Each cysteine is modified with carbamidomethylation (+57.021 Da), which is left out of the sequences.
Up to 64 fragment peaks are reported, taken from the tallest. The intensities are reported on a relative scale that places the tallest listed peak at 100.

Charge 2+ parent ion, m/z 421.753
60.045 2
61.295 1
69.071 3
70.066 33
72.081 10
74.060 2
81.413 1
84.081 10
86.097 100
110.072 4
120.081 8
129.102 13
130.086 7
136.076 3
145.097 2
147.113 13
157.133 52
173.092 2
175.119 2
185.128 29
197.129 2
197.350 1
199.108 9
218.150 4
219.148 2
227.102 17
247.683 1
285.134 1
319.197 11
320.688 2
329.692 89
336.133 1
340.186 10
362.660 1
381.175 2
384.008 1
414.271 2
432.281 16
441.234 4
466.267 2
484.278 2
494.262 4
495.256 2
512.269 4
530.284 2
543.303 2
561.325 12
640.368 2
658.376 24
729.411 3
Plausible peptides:
1) IAPELTAK, secure
Modified residues: none
Formula: C38H67N9O12
Backbone bonds with an ion: 7 of 7
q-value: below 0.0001
Protein match: Lipoprotein (BATR1942_14285, A0ABN3ZES5)
Taxon: Bacillus atrophaeus
Residues the ladder does not order: none
Peak annotations: 70.066 = imm P, 74.060 = imm T, 84.081 = imm K-17, 86.097 = imm L/I, 129.102 = y(1)-18, 130.086 = y(1)-17, 145.097 = internal TA-28, 147.113 = y(1), 157.133 = a(2), 173.092 = internal TA, 185.128 = b(2), 199.108 = internal PE-28, 218.150 = y(2), 227.102 = internal PE, 319.197 = y(3), 320.688 = y(6)-18^2+, 329.692 = y(6)^2+, 340.186 = internal PEL, 414.271 = y(4)-18, 432.281 = y(4), 441.234 = internal PELT, 512.269 = internal PELTA, 561.325 = y(5), 640.368 = y(6)-18, 658.376 = y(6), 729.411 = y(7)

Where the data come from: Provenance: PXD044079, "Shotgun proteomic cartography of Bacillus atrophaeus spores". Organism: Bacillus atrophaeus ATCC 9372. Experimental condition: strain: ATCC 9372; material: spores; extract: SDS-PAGE single band, trypsin digest. Digestion was done with trypsin. The mass spectrometer was Q Exactive HF.